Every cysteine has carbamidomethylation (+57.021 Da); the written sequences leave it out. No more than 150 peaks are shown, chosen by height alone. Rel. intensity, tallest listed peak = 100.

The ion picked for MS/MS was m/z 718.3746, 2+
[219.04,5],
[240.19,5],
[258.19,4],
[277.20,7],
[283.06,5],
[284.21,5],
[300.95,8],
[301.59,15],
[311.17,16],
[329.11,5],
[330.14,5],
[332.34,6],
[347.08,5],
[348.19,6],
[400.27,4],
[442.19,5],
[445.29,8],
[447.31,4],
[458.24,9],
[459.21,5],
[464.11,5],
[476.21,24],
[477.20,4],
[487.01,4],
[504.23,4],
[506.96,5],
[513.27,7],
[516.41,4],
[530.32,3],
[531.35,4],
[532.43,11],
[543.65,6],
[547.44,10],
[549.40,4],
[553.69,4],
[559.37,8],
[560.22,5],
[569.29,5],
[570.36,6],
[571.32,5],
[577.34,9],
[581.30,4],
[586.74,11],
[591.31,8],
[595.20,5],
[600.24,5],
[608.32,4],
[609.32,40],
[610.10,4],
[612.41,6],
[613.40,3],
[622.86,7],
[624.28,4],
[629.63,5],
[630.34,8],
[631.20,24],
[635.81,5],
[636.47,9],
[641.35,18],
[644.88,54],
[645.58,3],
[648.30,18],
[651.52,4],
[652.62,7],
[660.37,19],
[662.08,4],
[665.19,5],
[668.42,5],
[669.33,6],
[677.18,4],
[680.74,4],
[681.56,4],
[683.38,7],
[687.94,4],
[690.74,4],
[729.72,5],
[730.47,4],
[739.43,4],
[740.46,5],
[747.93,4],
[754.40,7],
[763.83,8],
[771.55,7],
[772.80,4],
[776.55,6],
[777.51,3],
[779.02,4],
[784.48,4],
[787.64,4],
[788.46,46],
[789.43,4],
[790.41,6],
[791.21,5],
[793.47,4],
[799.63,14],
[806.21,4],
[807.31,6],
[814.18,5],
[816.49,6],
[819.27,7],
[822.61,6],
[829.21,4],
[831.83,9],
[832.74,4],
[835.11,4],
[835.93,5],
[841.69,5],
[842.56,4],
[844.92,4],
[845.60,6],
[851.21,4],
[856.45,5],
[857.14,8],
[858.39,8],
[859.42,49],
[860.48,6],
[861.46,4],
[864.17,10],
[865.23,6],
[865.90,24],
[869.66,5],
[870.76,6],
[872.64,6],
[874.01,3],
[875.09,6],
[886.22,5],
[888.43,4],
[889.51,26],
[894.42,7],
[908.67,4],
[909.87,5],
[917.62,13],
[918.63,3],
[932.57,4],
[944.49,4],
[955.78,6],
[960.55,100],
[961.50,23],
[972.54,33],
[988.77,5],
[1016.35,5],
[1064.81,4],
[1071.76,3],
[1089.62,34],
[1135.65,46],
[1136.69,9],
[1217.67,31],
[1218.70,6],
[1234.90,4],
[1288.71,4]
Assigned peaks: [(219.04, "y2"), (329.11, "y3-H2O"), (347.08, "y3"), (458.24, "y4-H2O"), (476.21, "y4"), (477.20, "y4 M+1"), (547.44, "y5"), (559.37, "b5-H2O or y10-H2O^2"), (577.34, "b5"), (609.32, "b11^2"), (630.34, "b6-H2O"), (644.88, "b12^2"), (648.30, "b6"), (660.37, "y6"), (788.46, "y7"), (789.43, "y7 M+1"), (859.42, "y8"), (860.48, "y8 M+1"), (889.51, "b8"), (960.55, "b9"), (961.50, "b9 M+1"), (972.54, "y9"), (1089.62, "b10"), (1135.65, "y10"), (1136.69, "y10 M+1"), (1217.67, "b11"), (1218.70, "b11 M+1"), (1288.71, "b12")]
Call: NSVYLAKLAEQAE - near certain
Molecular formula: C63H102N16O22
Bond coverage: 10 of 12
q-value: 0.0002
Species: Schizosaccharomyces pombe
Precursor neutral mass: 1434.735 Da
Residues the ladder does not order: N1-V3

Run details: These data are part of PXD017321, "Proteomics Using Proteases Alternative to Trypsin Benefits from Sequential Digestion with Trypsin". Sample organism: Schizosaccharomyces pombe OY26. Recorded for this sample: strain: oy26; material: whole cell lysate; extract: in-gel digest with GluC. Protease for the digest: Glu-C. MS2 spectra: CID, acquired on LTQ Orbitrap Elite. Fragments were measured at unit resolution, so match them within 0.5 m/z.